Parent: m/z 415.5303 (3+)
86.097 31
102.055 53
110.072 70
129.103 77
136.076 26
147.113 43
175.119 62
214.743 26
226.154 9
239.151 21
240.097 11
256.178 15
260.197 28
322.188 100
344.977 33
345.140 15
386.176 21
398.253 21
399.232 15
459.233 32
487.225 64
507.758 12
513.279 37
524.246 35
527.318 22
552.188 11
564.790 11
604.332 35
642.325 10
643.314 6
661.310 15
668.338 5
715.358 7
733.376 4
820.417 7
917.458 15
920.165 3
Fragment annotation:
- 110.072: imm. H
- 175.119: y1+
- 322.188: y2+
- 386.176: b3+
- 459.233: a4+
- 487.225: b4+
- 524.246: y4+
- 661.310: y5+
ID: NRDTPHSDFR - 0.99
Modified residues: none; Cleavages seen: 6 of 9; Precursor neutral mass: 1243.569 Da; Stretches of unproven order: N1-D3, S7-D8

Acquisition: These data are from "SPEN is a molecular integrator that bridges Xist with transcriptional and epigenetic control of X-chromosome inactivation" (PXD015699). Source organism: Mus musculus. Sample details: material: nuclear extract; extract: GFP-trap immunoprecipitate. The protease used was trypsin. Instrument: Q Exactive HF-X (fragmentation by HCD).